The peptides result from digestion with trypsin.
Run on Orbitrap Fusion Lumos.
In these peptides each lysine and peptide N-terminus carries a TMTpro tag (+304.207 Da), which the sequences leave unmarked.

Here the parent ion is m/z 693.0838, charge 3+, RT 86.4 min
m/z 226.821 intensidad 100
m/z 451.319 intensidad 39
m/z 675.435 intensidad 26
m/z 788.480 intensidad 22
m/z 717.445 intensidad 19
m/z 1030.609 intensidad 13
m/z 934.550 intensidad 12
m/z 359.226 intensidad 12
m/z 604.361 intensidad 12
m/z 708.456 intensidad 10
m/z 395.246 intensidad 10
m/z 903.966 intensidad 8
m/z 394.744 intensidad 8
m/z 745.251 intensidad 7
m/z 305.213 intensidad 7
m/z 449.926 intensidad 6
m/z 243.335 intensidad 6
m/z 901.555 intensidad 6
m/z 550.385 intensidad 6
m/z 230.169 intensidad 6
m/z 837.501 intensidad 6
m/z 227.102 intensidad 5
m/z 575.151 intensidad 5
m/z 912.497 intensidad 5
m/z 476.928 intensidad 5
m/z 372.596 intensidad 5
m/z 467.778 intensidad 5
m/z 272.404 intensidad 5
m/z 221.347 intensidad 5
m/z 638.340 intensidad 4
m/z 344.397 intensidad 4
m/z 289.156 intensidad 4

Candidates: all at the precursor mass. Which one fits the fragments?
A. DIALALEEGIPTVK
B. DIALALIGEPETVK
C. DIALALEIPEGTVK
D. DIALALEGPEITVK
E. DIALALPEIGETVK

C, sequence DIALALEIPEGTVK. Matched b and y ions per candidate: 7 for A, 6 for B, 10 for C, 7 for D and 7 for E.

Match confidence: 99%
Explained peaks:
451.32,y1
550.39,y2
708.46,y4
837.50,y5
934.55,y6
467.78,y6 2+
604.36,b3
717.45,b4
788.48,b5
1030.61,b7
305.21,cleaved tag